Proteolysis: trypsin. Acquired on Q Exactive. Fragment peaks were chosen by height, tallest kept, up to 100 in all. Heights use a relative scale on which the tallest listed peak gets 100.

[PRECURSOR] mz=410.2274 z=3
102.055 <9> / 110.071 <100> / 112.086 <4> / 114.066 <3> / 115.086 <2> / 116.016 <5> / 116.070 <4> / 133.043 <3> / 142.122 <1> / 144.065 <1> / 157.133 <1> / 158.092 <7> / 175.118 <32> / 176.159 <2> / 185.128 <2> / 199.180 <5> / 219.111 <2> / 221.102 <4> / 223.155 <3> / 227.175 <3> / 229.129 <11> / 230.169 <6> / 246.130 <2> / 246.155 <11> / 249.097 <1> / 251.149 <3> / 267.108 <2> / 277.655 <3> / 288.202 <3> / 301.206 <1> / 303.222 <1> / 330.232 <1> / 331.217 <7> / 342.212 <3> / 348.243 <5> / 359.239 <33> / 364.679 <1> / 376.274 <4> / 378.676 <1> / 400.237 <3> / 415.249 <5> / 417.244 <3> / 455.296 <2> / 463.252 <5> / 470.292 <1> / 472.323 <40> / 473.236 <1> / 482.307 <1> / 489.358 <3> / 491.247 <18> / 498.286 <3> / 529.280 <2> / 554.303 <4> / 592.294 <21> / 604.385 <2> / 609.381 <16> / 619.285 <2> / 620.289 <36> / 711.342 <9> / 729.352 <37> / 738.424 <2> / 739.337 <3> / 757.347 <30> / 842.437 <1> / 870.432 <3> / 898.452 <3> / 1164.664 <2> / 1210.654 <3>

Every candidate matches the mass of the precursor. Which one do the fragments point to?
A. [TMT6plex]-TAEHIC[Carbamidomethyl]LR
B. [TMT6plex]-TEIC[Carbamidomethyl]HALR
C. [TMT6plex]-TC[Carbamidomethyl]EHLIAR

C, sequence [TMT6plex]-TC[Carbamidomethyl]EHLIAR.

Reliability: 99%
Peak identities: {"imm E": 102.06, "imm H": 110.07, "imm R-NH3": 112.09, "imm C(cam)": 133.04, "internal IA-CO": 157.13, "y1-NH3": 158.09, "y1": 175.12, "internal IA": 185.13, "internal LI-CO": 199.18, "internal HL-CO": 223.16, "internal LI": 227.18, "y2-NH3": 229.13, "tag ion": 230.17, "y2": 246.16, "internal EH-H2O": 249.10, "internal HL": 251.15, "internal EH": 267.11, "a1": 303.22, "b1": 331.22, "y3-NH3": 342.21, "y3": 359.24, "y4-NH3": 455.30, "a2": 463.25, "y4": 472.32, "b2-H2O": 473.24, "b2": 491.25, "a3": 592.29, "y5": 609.38, "b3": 620.29, "a4": 729.35, "y6": 738.42, "b4-H2O": 739.34, "b4": 757.35, "a5": 842.44, "b5": 870.43, "y7": 898.45}